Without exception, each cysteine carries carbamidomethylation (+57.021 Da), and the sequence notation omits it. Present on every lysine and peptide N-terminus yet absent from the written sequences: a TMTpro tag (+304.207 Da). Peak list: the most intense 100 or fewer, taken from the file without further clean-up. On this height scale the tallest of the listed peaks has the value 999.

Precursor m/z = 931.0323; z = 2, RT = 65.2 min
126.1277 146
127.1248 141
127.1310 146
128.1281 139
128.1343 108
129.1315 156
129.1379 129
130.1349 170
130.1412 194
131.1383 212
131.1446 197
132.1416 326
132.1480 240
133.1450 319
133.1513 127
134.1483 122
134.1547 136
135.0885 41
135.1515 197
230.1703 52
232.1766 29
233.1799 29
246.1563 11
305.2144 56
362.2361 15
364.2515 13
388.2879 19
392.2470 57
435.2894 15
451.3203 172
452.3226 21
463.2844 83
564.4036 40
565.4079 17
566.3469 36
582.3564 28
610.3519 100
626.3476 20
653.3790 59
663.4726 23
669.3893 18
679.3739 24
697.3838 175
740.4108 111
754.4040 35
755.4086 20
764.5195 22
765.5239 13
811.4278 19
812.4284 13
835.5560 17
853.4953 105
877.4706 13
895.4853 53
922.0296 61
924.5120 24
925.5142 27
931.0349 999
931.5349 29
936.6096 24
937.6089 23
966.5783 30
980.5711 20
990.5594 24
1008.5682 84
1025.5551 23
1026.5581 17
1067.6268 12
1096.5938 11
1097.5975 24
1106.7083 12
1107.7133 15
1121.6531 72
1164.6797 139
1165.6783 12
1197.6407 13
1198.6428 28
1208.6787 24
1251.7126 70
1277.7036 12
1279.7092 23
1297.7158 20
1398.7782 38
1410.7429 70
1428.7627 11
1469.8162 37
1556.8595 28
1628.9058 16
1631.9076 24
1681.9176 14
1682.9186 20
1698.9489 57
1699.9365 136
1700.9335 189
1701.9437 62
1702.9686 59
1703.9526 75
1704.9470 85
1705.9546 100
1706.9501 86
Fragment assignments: y1 +K (451.3203) | y2 +D (566.3469) | y3 +S (653.3790) | y4 +S (740.4108) | y5 +L (853.4953) | y6 +I (966.5783) | y7 +T (1067.6268) | y8 +P (1164.6797) | y9 +S (1251.7126) | y10 +F (1398.7782) | y11 +A (1469.8162) | b1 +S (392.2470) | b2 +A (463.2844) | b3 +F (610.3519) | b4 +S (697.3838) | b6 +PT (895.4853) | b7 +I (1008.5682) | b8 +L (1121.6531) | b9 +S (1208.6787) | b11 +SD (1410.7429) | b4-18 (679.3739) | b6-18 (877.4706) | b7-18 (990.5594) | b10-18 (1277.7036) | a1 (364.2515) | a2 (435.2894) | a3 (582.3564) | a4 (669.3893) | a7 (980.5711) | prec-18(2+) (922.0296) | prec(2+) (931.0349) | tag ion (305.2144) | reporter ion (126.1277) | reporter ion (127.1248) | reporter ion (127.1310) | reporter ion (128.1281) | reporter ion (128.1343) | reporter ion (129.1315) | reporter ion (129.1379) | reporter ion (130.1349) | reporter ion (130.1412) | reporter ion (131.1383) | reporter ion (131.1446) | reporter ion (132.1416) | reporter ion (132.1480) | reporter ion (133.1450) | reporter ion (133.1513) | reporter ion (134.1483) | reporter ion (134.1547) | reporter ion (135.1515) | y1 iso1 (452.3226) | prec(2+) iso1 (931.5349) | y8 iso1 (1165.6783)
Possible peptides:
1. SAFSPTILSSDK: very high
Modified residues: only the fixed ones | Chemical formula: C71[13C]14H139N15[15N]4O26 | Calculated monoisotopic mass: 1860.0490 Da | Intensity explained: 78% | Source protein: Kinesin-like protein KIF21A (Kif21a, Q9QXL2) | Residues: 521-532 | Termini: one end was not made by the enzyme | Residues whose order the peaks leave open: none

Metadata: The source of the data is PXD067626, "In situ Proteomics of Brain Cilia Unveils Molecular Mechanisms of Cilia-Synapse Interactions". The specimen is from Mus musculus. Streptavidin bead enrichment of biotinylated proteins, on-bead trypsin digestion, TMTpro labelling, pooling, high-pH reversed-phase fractionation (6 or 12 fractions); nanoLC on Accucore C18 with FAIMS on Orbitrap Exploris 480 or Ascend, HCD MS2. Recorded for this sample: extract: streptavidin-enriched biotinylated proteins; fraction: fraction 9. The protease used was trypsin. Peptide fragmentation: HCD.